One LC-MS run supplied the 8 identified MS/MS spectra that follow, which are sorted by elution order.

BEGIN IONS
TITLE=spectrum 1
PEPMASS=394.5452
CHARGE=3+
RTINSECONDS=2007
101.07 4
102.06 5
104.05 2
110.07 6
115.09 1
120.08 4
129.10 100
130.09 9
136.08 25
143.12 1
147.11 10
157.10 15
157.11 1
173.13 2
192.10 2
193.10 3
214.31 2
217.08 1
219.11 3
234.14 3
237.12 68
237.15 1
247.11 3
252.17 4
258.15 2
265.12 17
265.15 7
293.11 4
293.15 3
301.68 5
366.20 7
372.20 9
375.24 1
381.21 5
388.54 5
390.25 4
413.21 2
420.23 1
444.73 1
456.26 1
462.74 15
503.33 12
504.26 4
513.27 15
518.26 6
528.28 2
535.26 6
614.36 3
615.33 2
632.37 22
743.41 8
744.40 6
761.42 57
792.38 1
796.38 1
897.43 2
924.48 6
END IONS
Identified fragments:
y1: 147.11
y2: 234.14
y3: 390.25
y4: 503.33
y4++: 252.17
y5: 632.37
y6: 761.42
y6++: 381.21
y7: 924.48
y7++: 462.74
y8++: 513.27
b2: 157.10
b3: 258.15
b7: 792.38
b9++: 518.26
y1-NH3: 130.09
y6-H2O: 743.41
y6-H2O++: 372.20
y8-H2O++: 504.26
a2: 129.10
precursor-H2O+++: 388.54
int TY-CO: 237.12
int TY-H2O: 247.11
int TY: 265.12
int YE: 293.11
int EELR: 528.28
imm(E): 102.06
imm(Y): 136.08
Leading candidate: GVTYEELRSK
Probability correct: 99%
Alternatives: none close
Modified residues: none
Calculated monoisotopic mass: 1180.6088 Da
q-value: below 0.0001
Organism: Mus musculus

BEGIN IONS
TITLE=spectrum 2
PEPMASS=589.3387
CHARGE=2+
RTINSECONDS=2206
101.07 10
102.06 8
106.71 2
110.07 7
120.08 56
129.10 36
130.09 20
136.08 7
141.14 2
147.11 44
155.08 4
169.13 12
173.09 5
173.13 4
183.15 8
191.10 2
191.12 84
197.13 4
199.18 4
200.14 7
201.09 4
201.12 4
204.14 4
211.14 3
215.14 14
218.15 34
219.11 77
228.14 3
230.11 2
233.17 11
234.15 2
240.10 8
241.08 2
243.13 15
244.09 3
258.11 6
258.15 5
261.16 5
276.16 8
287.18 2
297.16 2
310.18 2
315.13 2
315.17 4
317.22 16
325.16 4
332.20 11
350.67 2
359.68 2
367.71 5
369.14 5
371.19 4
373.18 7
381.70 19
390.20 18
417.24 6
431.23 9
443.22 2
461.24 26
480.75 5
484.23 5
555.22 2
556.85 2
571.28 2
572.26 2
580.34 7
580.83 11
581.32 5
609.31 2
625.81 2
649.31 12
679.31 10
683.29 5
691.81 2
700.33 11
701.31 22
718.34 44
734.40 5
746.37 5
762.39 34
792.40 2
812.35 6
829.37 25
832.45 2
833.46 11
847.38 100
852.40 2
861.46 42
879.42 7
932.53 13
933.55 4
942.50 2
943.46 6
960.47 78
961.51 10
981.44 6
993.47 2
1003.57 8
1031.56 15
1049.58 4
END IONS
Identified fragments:
y1: 147.11
y2: 218.15
y3: 317.22
b5: 649.31
b5++: 325.16
b6: 762.39
b6++: 381.70
b7: 861.46
b7++: 431.23
b9: 1031.56
y1-H2O: 129.10
y1-NH3: 130.09
y2-H2O: 200.14
y2-NH3: 201.12
a1: 101.07
a7: 833.46
a9: 1003.57
precursor-H2O++: 580.34
precursor-NH3++: 580.83
imm(Y): 136.08
Leading candidate: QRSYNLVVAK
Probability correct: 95%
Alternatives: none close
Modified residues: none
Calculated monoisotopic mass: 1176.6615 Da
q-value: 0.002
Organism: Mus musculus

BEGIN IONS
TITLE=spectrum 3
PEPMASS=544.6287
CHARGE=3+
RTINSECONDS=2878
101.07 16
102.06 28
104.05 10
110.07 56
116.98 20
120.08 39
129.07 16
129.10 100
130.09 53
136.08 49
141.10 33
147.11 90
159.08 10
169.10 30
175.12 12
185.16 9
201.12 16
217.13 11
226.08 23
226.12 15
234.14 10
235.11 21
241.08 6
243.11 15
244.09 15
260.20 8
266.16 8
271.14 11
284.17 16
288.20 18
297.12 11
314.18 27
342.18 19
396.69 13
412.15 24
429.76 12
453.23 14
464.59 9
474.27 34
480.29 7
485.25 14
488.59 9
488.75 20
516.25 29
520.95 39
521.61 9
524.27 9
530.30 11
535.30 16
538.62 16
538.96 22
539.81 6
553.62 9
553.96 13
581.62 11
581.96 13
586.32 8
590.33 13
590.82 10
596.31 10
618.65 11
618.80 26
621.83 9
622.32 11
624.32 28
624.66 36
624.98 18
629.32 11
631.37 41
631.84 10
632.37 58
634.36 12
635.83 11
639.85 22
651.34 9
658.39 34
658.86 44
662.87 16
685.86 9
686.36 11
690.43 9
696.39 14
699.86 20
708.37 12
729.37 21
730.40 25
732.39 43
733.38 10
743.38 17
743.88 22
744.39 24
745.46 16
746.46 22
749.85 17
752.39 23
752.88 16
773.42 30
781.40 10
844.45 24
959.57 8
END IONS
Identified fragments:
y1: 147.11
y10++: 590.33
y11++: 658.86
y12++: 732.39
y13+++: 520.95
b2: 169.10
b12++: 686.36
b13++: 743.38
y1-H2O: 129.10
y1-NH3: 130.09
a2: 141.10
precursor-H2O+++: 538.62
precursor-NH3+++: 538.96
imm(Q): 101.07
imm(H): 110.07
imm(F): 120.08
imm(Y): 136.08
b13++ isotope: 743.88
Leading candidate: APFHQLRISYGTNK
Probability correct: 90%
Alternatives: none close
Modified residues: none
Calculated monoisotopic mass: 1630.8580 Da
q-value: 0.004
Organism: Mus musculus

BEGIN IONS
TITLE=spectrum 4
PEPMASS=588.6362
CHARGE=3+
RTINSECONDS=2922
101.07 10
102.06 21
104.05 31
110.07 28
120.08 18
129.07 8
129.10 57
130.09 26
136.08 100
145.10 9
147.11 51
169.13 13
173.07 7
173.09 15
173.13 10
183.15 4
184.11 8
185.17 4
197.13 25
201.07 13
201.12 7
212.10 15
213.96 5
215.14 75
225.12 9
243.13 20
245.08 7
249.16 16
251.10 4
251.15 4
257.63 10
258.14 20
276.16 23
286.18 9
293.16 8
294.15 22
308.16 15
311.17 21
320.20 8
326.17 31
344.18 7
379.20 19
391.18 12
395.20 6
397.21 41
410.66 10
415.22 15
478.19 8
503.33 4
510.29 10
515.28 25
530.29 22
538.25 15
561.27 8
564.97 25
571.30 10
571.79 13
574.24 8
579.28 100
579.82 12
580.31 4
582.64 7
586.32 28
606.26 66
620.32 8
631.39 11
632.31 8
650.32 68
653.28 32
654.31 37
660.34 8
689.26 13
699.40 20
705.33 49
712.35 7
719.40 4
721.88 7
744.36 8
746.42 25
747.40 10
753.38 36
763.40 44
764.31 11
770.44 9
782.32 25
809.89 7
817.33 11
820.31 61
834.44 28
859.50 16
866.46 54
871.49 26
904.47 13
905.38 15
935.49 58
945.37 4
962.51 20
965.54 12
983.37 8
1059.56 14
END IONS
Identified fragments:
y1: 147.11
y4: 503.33
y5: 631.39
y6: 746.42
y7: 859.50
y8: 962.51
y9: 1059.56
y9++: 530.29
y10++: 579.82
b5: 606.26
b6: 705.33
y1-H2O: 129.10
y1-NH3: 130.09
y10-NH3++: 571.30
precursor-H2O+++: 582.64
imm(Q): 101.07
imm(Y): 136.08
Leading candidate: NRYGDVPCLDQTRVK
Probability correct: 99%
Alternatives: none close
Modified residues: none
Calculated monoisotopic mass: 1762.8785 Da
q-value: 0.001
Organism: Mus musculus
Probably co-isolated: EITALAPSTM[Oxidation]K (2+, m/z 589.31): b2 243.13, y2 294.15, b3 344.18, b4 415.22, y5 579.28, y6 650.32, y7 763.40, y8 834.44, y9 935.49

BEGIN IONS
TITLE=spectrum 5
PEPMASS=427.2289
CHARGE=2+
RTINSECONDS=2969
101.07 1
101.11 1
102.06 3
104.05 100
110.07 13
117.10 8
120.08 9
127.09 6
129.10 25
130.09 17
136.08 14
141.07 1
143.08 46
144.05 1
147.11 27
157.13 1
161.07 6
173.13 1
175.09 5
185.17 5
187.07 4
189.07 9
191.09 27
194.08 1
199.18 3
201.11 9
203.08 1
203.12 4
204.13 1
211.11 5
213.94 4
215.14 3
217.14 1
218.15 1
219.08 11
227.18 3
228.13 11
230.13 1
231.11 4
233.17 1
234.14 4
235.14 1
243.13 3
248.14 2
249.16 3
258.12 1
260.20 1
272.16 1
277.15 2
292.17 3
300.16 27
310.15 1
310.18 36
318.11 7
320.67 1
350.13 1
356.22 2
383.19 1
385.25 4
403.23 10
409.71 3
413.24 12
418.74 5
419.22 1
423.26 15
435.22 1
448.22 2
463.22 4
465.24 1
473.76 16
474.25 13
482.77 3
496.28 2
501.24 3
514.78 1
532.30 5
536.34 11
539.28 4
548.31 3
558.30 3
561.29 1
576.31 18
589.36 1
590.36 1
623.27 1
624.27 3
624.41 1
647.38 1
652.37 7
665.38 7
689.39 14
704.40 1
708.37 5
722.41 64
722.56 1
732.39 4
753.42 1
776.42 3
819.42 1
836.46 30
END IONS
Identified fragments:
y1: 147.11
y2: 260.20
y3: 423.26
y4: 536.34
y6: 722.41
b2: 203.08
b3: 318.11
y1-H2O: 129.10
y1-NH3: 130.09
y6-H2O: 704.40
a2: 175.09
int ADI: 300.16
int ADIY: 463.22
imm(K): 101.11
imm(M): 104.05
imm(Y): 136.08
Leading candidate: MADIYLK
Probability correct: 95%
Alternatives: none close
Modified residues: none
Calculated monoisotopic mass: 852.4415 Da
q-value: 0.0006
Organism: Mus musculus

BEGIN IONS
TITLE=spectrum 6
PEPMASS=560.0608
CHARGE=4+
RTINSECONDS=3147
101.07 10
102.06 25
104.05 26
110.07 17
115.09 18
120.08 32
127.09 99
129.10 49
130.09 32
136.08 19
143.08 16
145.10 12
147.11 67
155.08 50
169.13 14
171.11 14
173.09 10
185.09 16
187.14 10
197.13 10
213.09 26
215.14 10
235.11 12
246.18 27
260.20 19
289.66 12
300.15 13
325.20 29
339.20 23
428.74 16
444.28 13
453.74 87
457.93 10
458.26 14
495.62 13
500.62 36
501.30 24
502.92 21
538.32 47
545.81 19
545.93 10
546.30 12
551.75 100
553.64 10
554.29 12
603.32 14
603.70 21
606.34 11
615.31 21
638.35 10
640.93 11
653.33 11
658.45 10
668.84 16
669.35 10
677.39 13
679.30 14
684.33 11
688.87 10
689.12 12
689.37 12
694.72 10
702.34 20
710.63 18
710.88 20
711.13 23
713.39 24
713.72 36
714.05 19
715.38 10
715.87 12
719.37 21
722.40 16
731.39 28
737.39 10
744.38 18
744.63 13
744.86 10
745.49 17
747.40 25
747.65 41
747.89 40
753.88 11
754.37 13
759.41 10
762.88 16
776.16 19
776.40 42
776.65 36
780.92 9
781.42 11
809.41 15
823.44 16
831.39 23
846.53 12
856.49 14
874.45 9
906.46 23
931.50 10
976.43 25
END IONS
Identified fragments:
y1: 147.11
y2: 246.18
y13++: 731.39
y14++: 780.92
y19+++: 713.39
b5++: 289.66
b6: 677.39
b6++: 339.20
b16++: 874.45
y1-NH3: 130.09
a2: 129.10
imm(Q): 101.07
imm(M): 104.05
imm(H): 110.07
y19+++ isotope: 713.72
y14++ isotope: 781.42
Leading candidate: VGHRQVVNMIRQGGNTLMVK
Probability correct: 90%
Alternatives: none close
Modified residues: none
Calculated monoisotopic mass: 2236.2045 Da
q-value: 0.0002
Organism: Mus musculus

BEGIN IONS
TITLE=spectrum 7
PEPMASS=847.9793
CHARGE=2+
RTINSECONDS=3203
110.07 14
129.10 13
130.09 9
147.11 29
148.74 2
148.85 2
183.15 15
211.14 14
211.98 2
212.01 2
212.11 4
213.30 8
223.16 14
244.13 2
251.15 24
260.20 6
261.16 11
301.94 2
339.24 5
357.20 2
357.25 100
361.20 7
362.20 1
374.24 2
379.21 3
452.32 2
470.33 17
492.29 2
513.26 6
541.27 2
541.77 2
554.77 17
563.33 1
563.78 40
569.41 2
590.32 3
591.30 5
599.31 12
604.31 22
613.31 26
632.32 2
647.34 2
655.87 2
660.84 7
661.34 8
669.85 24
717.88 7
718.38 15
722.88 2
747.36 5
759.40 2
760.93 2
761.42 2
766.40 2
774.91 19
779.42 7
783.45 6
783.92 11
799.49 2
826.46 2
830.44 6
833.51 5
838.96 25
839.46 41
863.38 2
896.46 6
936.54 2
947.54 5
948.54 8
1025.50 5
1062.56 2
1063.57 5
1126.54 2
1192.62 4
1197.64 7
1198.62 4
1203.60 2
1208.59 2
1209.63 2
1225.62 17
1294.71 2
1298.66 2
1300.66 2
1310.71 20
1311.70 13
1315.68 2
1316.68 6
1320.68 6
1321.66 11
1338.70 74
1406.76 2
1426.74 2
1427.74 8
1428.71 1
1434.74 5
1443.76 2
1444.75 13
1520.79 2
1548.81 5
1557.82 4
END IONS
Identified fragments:
y1: 147.11
y2: 260.20
y3: 357.25
y4: 470.33
y5: 569.41
y7: 799.49
y14++: 783.45
b7: 759.40
b8: 896.46
b9: 1025.50
b9++: 513.26
b10: 1126.54
b10++: 563.78
b11: 1225.62
b11++: 613.31
b12: 1338.70
b12++: 669.85
b13++: 718.38
y1-H2O: 129.10
y1-NH3: 130.09
y3-H2O: 339.24
y4-H2O: 452.32
b10-H2O++: 554.77
b11-NH3: 1208.59
b11-H2O++: 604.31
b12-H2O: 1320.68
b12-NH3: 1321.66
b12-H2O++: 660.84
b12-NH3++: 661.34
b14-NH3++: 766.40
a12: 1310.71
precursor-H2O++: 838.96
precursor-NH3++: 839.46
int LP-CO: 183.15
int LP: 211.14
imm(H): 110.07
Leading candidate: ESSIRSVHETVLPIK
Probability correct: 99%
Alternatives: none close
Modified residues: none
Calculated monoisotopic mass: 1693.9363 Da
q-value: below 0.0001
Organism: Mus musculus

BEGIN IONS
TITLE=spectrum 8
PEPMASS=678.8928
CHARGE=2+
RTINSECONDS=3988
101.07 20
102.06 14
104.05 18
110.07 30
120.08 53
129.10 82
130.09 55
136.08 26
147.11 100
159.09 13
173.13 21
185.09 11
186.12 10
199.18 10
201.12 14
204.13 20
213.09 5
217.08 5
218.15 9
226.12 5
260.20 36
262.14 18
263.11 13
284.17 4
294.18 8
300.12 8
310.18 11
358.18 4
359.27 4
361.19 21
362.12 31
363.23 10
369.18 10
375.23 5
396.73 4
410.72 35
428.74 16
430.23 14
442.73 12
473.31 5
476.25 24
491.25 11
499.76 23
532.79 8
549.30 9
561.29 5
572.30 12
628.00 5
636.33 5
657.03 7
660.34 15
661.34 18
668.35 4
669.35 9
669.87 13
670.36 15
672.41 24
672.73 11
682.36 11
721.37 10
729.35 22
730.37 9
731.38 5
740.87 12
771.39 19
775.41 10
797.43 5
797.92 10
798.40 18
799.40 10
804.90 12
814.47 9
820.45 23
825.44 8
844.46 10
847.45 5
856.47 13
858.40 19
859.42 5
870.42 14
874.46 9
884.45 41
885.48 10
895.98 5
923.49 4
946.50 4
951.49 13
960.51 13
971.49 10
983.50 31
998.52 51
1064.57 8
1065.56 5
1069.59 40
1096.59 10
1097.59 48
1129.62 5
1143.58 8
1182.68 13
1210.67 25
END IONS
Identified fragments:
y1: 147.11
y2: 260.20
y3: 359.27
y4: 473.31
y8: 814.47
b2: 201.12
b7: 771.39
b9: 998.52
b9++: 499.76
b10: 1097.59
b10++: 549.30
b11: 1210.67
y1-H2O: 129.10
y1-NH3: 130.09
b9-NH3++: 491.25
a2: 173.13
a10: 1069.59
a11: 1182.68
imm(W): 159.09
Leading candidate: SLWRGNGINVLK
Probability correct: 99%
Alternatives: none close
Modified residues: none
Calculated monoisotopic mass: 1355.7674 Da
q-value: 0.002

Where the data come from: Sample organism: Mus musculus. Experimental condition: strain: C57BL/10J; extract: SDS lysate, MED FASP LysC and trypsin digest. Proteins were digested with trypsin. The instrument was Q Exactive HF, and the fragmentation method was HCD.